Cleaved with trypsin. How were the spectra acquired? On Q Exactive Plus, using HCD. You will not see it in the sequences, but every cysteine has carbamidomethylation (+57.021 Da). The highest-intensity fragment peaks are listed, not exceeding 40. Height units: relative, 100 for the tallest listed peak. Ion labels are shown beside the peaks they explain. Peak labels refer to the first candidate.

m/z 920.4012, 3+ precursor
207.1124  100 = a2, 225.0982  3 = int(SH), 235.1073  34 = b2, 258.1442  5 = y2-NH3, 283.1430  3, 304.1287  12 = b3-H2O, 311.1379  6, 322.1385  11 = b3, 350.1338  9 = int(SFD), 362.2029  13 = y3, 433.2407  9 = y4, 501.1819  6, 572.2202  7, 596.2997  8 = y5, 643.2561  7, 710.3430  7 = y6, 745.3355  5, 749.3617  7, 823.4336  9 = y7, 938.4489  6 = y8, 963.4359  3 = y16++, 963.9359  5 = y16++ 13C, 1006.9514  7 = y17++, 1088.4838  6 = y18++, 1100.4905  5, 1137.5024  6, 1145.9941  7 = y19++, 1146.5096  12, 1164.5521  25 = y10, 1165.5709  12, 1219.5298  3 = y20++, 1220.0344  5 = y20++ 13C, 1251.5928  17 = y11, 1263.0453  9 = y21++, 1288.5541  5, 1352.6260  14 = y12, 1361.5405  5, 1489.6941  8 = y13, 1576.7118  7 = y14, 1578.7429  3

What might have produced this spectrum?
1. SFSFDYSYWSHTSPEDINYASQK 99%

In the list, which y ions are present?
y3, y4, y5, y6, y7, y8, y10, y11, y12, y13, y14, y16, y17, y18, y19, y20 and y21.